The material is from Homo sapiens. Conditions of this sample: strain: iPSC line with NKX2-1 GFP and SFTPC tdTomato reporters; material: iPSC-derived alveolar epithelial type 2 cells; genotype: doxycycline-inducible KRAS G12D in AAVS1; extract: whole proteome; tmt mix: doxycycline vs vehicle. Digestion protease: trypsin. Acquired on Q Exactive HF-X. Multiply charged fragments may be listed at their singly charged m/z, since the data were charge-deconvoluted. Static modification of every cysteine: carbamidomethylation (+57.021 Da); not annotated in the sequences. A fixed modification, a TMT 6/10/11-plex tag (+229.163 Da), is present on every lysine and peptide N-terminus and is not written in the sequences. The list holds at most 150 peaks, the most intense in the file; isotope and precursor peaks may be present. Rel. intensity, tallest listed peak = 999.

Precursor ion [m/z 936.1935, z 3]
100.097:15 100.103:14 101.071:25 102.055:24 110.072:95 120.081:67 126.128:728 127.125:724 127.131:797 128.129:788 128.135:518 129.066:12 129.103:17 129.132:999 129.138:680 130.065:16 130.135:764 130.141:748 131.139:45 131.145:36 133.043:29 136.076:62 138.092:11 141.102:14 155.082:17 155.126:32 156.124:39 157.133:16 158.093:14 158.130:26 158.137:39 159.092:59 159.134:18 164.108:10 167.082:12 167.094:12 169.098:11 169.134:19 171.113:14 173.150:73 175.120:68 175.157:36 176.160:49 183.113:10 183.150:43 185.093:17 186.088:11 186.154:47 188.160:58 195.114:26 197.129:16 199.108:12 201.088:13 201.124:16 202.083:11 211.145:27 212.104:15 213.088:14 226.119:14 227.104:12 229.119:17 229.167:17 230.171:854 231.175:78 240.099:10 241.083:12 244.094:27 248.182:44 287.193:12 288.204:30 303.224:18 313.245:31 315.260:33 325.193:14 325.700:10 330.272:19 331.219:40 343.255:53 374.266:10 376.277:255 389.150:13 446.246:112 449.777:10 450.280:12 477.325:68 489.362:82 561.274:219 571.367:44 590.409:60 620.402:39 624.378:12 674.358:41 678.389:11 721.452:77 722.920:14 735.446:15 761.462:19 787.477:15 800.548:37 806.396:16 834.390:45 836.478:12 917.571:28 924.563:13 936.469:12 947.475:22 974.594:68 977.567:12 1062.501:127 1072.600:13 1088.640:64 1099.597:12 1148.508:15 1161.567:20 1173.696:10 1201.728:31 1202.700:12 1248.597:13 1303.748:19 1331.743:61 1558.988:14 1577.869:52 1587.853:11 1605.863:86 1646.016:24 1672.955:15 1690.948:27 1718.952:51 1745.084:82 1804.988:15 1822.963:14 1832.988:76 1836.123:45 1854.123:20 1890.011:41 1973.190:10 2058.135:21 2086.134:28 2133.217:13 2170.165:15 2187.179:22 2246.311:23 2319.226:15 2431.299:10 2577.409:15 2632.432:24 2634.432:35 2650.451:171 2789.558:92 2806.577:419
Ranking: {"TDDLCLDVSKLNGPVTMLK": "near certain"}
Calculated monoisotopic mass: 2805.5589 Da; Matched intensity: 80%; Bond coverage: 17 of 18; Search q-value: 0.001; Taxon: Homo sapiens; Order not fixed by the main ion series: P14-V15
Assigned peaks: [(376.277, "y1"), (489.362, "y2"), (620.402, "y3"), (721.452, "y4"), (917.571, "y6"), (974.594, "y7"), (1088.640, "y8"), (1201.728, "y9"), (1558.988, "y10"), (1646.016, "y11"), (1745.084, "y12"), (1973.190, "y14"), (2133.217, "y15"), (2246.311, "y16"), (331.219, "b1"), (446.246, "b2"), (561.274, "b3"), (674.358, "b4"), (834.390, "b5"), (947.475, "b6"), (1062.501, "b7"), (1161.567, "b8"), (1248.597, "b9"), (1605.863, "b10"), (1718.952, "b11"), (1832.988, "b12"), (1890.011, "b13"), (2086.134, "b15"), (2187.179, "b16"), (2431.299, "b18"), (450.280, "y6-18^2"), (1587.853, "b10-18"), (2170.165, "b16-17"), (303.224, "a1"), (806.396, "a5"), (1577.869, "a10"), (1690.948, "a11"), (1804.988, "a12"), (2058.135, "a15"), (2806.577, "p"), (389.150, "internal DLC"), (133.043, "C(cam) immonium"), (230.171, "tag ion"), (126.128, "reporter ion"), (127.125, "reporter ion"), (127.131, "reporter ion"), (128.129, "reporter ion"), (128.135, "reporter ion"), (129.132, "reporter ion"), (129.138, "reporter ion"), (130.135, "reporter ion"), (130.141, "reporter ion"), (131.139, "reporter ion"), (131.145, "reporter ion"), (231.175, "tag ion isotope")]